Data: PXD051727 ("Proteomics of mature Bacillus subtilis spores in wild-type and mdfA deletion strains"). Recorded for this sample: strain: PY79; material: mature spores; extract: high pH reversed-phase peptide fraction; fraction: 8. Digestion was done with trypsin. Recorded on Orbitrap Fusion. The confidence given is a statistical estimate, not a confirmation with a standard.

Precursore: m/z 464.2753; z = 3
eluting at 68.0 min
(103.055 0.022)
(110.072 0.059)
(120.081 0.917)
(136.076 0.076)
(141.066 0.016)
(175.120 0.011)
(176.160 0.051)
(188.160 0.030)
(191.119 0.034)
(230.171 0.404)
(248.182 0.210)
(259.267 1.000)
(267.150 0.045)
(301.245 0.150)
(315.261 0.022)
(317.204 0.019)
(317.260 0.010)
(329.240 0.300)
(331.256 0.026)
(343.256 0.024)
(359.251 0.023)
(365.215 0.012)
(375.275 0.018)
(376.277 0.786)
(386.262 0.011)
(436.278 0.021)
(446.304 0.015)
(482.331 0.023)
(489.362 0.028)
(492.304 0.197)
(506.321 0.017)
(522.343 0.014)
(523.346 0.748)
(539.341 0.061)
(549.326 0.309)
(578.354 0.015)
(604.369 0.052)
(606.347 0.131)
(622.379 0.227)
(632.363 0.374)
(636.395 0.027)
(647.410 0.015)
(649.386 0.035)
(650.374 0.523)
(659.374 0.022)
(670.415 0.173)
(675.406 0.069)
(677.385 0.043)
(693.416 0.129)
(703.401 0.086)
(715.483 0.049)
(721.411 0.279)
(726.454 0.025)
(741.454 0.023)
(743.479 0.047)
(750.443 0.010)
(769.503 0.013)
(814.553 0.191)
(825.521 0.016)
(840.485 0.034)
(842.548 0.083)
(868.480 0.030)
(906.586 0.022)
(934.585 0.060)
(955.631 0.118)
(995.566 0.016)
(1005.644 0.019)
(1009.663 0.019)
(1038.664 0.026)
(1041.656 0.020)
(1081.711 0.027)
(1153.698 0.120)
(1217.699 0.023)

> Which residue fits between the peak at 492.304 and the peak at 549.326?
Between the peaks lies a gap of 57.022, matching glycine (G), for which the residue mass is 57.021.

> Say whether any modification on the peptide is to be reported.
Yes, this peptide has a TMT 6/10/11-plex tag on the N-terminus and a TMT 6/10/11-plex tag on K8.

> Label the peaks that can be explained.
y1 +K(+229.16) at 376.277; y2 +F at 523.346; y3 +F at 670.415; y4 +A at 741.454; b1 +(+229.16)-V at 329.240; b2 +Y at 492.304; b3 +G at 549.326; b4 +T at 650.374; b5 +A at 721.411; b6 +F at 868.480; y1-NH3 at 359.251; y2-NH3 at 506.321; b4-H2O at 632.363; b5-H2O at 703.401; a1 at 301.245; a4 at 622.379; a5 at 693.416; a6 at 840.485; Imm-F at 120.081; Imm-Y at 136.076; intact tag at 230.171

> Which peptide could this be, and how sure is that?
(+229.16)-VYGTAFFK(+229.16)
Reliability: 99%
Lower-ranked matches: none

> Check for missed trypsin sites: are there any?
None.